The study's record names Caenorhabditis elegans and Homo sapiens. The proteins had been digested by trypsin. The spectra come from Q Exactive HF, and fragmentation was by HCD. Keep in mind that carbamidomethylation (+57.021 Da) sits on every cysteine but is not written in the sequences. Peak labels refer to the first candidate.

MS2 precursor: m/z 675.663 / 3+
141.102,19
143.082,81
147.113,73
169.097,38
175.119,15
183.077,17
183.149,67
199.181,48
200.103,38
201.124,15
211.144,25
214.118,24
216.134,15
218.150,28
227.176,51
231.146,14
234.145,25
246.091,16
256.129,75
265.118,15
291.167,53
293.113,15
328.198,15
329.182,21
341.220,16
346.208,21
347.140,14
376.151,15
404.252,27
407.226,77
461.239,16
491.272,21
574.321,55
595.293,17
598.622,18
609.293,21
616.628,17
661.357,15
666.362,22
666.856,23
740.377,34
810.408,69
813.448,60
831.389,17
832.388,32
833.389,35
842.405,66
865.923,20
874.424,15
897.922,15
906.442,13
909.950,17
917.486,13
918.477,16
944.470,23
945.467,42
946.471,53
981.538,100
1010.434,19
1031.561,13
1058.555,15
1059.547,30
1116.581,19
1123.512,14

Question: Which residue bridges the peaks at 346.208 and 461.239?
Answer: The spacing comes out at 115.031. That corresponds to aspartate (D), residue mass 115.027.

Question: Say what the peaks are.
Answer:
m/z 143.082: b2
m/z 147.113: y1
m/z 201.124: y2-NH3
m/z 214.118: b3
m/z 218.150: y2
m/z 328.198: y3-H2O
m/z 329.182: y3-NH3
m/z 346.208: y3
m/z 461.239: y4
m/z 574.321: y5
m/z 740.377: y13++
m/z 810.408: y15-CH4SO++
m/z 831.389: b16-H2O++
m/z 842.405: y15++
m/z 897.922: y16-NH3++
m/z 906.442: y16++

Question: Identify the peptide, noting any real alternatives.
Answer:
1) AAAQGM[+15.9949]GTFSREEVLDQAK (confident)